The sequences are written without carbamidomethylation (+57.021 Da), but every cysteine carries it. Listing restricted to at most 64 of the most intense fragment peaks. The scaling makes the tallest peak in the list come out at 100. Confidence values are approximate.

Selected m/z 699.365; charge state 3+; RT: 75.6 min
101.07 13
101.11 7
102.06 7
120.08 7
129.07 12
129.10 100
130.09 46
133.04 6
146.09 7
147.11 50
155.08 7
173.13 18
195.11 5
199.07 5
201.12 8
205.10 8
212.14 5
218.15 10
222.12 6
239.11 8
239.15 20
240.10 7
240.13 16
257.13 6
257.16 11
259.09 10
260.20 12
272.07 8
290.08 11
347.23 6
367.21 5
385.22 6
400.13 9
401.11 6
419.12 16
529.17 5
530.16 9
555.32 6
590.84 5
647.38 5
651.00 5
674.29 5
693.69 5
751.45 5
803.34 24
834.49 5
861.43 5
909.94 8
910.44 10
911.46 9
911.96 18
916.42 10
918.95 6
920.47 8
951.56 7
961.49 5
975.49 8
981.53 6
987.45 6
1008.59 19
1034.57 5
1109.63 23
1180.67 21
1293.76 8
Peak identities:
| m/z | ion |
|---|---|
| 147.11 | y1 |
| 260.20 | y2 |
| 347.23 | y3 |
| 751.45 | y6 |
| 951.56 | y8 |
| 1008.59 | y9 |
| 1109.63 | y10 |
| 555.32 | y10++ |
| 1180.67 | y11 |
| 590.84 | y11++ |
| 1293.76 | y12 |
| 647.38 | y12++ |
| 920.47 | y16++ |
| 257.16 | b2 |
| 385.22 | b3 |
| 674.29 | b5 |
| 803.34 | b6 |
| 916.42 | b7 |
| 987.45 | b8 |
| 918.95 | b16++ |
| 975.49 | b17++ |
| 129.10 | y1-H2O |
| 130.09 | y1-NH3 |
| 911.46 | y16-H2O++ |
| 911.96 | y16-NH3++ |
| 239.15 | b2-H2O |
| 240.13 | b2-NH3 |
| 367.21 | b3-H2O |
| 909.94 | b16-H2O++ |
| 910.44 | b16-NH3++ |
| 101.11 | a1 |
| 693.69 | precursor-NH3+++ |
| 173.13 | internal TV-CO |
| 201.12 | internal TV |
| 257.13 | internal QQ |
| 259.09 | internal EE |
| 272.07 | internal CE-H2O |
| 290.08 | internal CE |
| 401.11 | internal CEE-H2O |
| 419.12 | internal CEE |
| 101.07 | Q immonium |
| 102.06 | E immonium |
| 120.08 | F immonium |
| 133.04 | C(cam) immonium |
Leading candidate: KQQCEELATGTVRTFSLK [99%]
Monoisotopic mass: 2095.0732 Da; Bond coverage: 12 of 17; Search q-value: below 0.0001; Neutral mass: 2095.073 Da; Residues whose order the peaks leave open: K1-Q2, C4-E5, T11-V12, R13-F15

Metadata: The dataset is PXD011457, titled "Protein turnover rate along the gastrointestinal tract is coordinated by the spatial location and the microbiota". Sample from Mus musculus. Experimental condition: fraction: SAX fraction pH 11. The peptides come from proteins digested with trypsin. Ion dissociation was performed by HCD.